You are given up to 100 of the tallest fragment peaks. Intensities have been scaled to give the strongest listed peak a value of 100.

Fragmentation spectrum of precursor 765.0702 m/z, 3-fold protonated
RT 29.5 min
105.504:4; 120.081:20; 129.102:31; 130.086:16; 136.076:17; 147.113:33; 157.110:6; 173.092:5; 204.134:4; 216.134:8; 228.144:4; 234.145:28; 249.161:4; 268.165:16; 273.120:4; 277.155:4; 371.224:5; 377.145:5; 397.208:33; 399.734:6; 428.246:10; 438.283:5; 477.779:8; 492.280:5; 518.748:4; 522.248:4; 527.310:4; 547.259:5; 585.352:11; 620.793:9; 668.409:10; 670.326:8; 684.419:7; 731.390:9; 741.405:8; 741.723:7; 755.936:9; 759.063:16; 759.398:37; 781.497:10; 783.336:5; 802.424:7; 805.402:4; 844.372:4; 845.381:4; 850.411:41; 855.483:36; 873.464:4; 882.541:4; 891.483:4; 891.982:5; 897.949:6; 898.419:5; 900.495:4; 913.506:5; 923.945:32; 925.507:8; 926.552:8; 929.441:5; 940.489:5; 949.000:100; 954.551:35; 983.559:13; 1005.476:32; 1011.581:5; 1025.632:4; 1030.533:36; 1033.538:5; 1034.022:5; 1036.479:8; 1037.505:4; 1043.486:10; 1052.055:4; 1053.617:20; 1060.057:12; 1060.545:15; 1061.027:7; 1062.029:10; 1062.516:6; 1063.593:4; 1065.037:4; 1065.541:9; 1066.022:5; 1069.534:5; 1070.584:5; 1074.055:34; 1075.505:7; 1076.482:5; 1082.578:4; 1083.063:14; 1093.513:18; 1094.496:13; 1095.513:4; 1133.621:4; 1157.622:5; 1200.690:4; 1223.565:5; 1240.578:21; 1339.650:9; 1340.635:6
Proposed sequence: RAPIFVGGGVVFGPRPC[+71.0371]DYSK (prob. 75%)
Neutral mass: 2292.189 Da
Marked peaks:
mz,ion
147.113,y1+
234.145,y2+
397.208,y3+
783.336,y6+
1036.479,y8+
518.748,y8++
1093.513,y9+
547.259,y9++
1240.578,y10+
620.793,y10++
1339.650,y11+
670.326,y11++
805.402,y15++
1033.538,y19++
228.144,b2+
438.283,b4+
585.352,b5+
684.419,b6+
371.224,b7++
399.734,b8++
855.483,b9+
428.246,b9++
954.551,b10+
477.779,b10++
1053.617,b11+
527.310,b11++
1200.690,b12+
755.936,b15++
891.483,b17++
949.000,b18++
1030.533,b19++
1074.055,b20++
129.102,y1-H2O+
130.086,y1-NH3+
216.134,y2-H2O+
1075.505,y9-H2O+
1076.482,y9-NH3+
1223.565,y10-NH3+
1060.545,y20-NH3++
940.489,b18-NH3++
1065.037,b20-H2O++
1065.541,b20-NH3++
926.552,a10+
1025.632,a11+
759.063,precursor-H2O+++
759.398,precursor-NH3+++
120.081,immonium F
136.076,immonium Y
891.982,b17++ 13C

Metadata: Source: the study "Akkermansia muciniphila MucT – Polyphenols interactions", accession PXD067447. Organism(s): Akkermansia muciniphila ATCC BAA-835. Experimental condition: strain: MucT (ATCC BAA-835); material: cells; medium: basal medium; treatment: vehicle control; time: 12 h. The protease here was trypsin. Peptides were fragmented with HCD and the spectra were recorded on Orbitrap Exploris 480.